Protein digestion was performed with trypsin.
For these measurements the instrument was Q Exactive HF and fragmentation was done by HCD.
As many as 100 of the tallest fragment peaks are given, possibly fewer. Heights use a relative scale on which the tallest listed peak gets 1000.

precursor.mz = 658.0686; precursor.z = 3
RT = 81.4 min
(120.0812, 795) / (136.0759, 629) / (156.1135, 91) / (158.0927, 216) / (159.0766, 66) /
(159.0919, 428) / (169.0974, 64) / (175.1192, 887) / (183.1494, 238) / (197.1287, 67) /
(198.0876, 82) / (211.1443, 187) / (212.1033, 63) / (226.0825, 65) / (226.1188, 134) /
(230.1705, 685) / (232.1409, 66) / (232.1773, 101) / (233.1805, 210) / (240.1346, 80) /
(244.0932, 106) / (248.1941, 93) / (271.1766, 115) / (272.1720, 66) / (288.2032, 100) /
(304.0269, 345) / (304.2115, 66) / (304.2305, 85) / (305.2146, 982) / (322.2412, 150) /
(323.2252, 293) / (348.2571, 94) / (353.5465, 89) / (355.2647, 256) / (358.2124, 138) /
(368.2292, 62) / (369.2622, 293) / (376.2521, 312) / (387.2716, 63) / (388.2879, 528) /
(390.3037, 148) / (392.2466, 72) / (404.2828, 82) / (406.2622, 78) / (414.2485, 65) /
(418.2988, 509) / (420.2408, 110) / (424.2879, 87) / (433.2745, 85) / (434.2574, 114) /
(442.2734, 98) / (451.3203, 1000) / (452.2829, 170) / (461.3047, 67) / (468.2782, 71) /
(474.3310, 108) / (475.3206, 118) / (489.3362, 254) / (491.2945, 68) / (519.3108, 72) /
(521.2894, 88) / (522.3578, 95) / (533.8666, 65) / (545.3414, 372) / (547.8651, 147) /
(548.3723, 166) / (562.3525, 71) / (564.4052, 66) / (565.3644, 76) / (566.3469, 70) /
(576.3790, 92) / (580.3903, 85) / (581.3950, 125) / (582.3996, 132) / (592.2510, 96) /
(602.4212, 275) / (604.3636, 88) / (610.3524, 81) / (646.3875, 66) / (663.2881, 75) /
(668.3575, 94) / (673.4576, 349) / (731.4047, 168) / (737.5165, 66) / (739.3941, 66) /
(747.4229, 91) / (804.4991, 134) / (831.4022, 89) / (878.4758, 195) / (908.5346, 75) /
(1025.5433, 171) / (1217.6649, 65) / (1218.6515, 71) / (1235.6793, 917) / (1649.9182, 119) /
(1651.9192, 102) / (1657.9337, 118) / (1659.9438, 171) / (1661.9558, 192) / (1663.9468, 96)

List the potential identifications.
(+304.21)-K(+304.21)PLFFGEGTVLR
Probability correct: 0.99
Could also be: none close

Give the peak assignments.
305.2146 cleaved tag, 1235.6793 y11, 175.1192 y1, 120.0812 F immonium, 545.3414 y5, 369.2622 b1++, 158.0927 y1-NH3, 878.4758 y8, 1025.5433 y9, 731.4047 y7, 547.8651 b4++, 358.2124 int. PLF, 271.1766 y2-NH3, 474.3310 b3++, 244.0932 int. GEG, 288.2032 y2, 1218.6515 y11-NH3, 737.5165 b1, 226.0825 int. GEG-H2O, 1217.6649 y11-H2O, 387.2716 y3

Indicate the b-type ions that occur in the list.
b1, b3 and b4.

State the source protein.
Cytosolic purine 5'-nucleotidase (Nt5c2, D3ZMY7), residues 292 to 303.

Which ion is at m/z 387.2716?
The signal at m/z 387.2716 is annotated y3: the last 3 residues (VLR), charge 1+.

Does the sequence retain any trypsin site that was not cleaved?
No, none.